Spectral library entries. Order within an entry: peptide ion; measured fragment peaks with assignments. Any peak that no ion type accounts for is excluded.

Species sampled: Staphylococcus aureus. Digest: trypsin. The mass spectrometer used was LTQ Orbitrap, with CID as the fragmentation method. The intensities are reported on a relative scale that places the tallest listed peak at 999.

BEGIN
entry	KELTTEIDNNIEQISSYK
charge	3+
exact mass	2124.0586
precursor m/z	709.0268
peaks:
397.21 158 <y3>
484.24 331 <y4>
571.27 61 <b10-17^2>
579.79 240 <b10^2>
597.33 103 <y5>
598.30 39 <y10^2>
627.32 89 <b11-18^2>
627.82 173 <b11-17^2>
636.33 402 <b11^2>
655.82 39 <y11^2>
692.34 99 <b12-17^2>
700.85 50 <b12^2>
702.37 55 <b6>
725.38 180 <y6>
756.37 66 <b13-17^2>
764.88 95 <b13^2>
812.42 50 <b14-18^2>
812.91 107 <b14-17^2>
815.45 86 <b7>
821.42 179 <b14^2>
836.42 51 <y7-18>
854.43 999 <y7>
864.94 130 <b15^2>
930.48 53 <b8>
967.51 139 <y8>
981.48 62 <b17-17^2>
989.98 49 <b17^2>
990.48 93 <y17-17^2>
1044.52 36 <b9>
1158.56 116 <b10>
1271.65 44 <b11>
END
Confidence: 0.99

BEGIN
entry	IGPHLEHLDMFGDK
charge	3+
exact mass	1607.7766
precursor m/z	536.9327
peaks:
392.71 290 <b7^2>
449.25 118 <b8^2>
480.23 999 <y12^3>
499.24 400 <y13^3>
506.76 248 <b9^2>
530.93 167 <prec-18^3>
597.27 137 <y5>
671.32 229 <y11^2>
712.30 332 <y6>
719.85 316 <y12^2>
731.84 240 <b13^2>
748.35 412 <y13^2>
748.86 538 <y13^2+i>
784.41 136 <b7>
825.38 266 <y7>
END
Confidence: 0.99

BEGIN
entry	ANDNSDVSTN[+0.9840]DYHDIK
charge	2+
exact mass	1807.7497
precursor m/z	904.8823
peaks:
600.20 103 <b6-17>
617.22 61 <b6>
675.35 361 <y5>
699.26 208 <b7-17>
716.29 138 <b7>
754.83 272 <y13^2>
790.37 494 <y6>
812.35 128 <y14^2>
895.88 309 <prec-18^2>
896.37 485 <prec-17^2>
1006.45 245 <y8>
1019.39 108 <b10>
1093.48 999 <y9>
1134.42 80 <b11>
1192.55 356 <y10>
1307.58 205 <y11>
1394.62 137 <y12>
1434.53 114 <b13>
1549.57 432 <b14>
1662.64 77 <b15>
END
Confidence: 0.99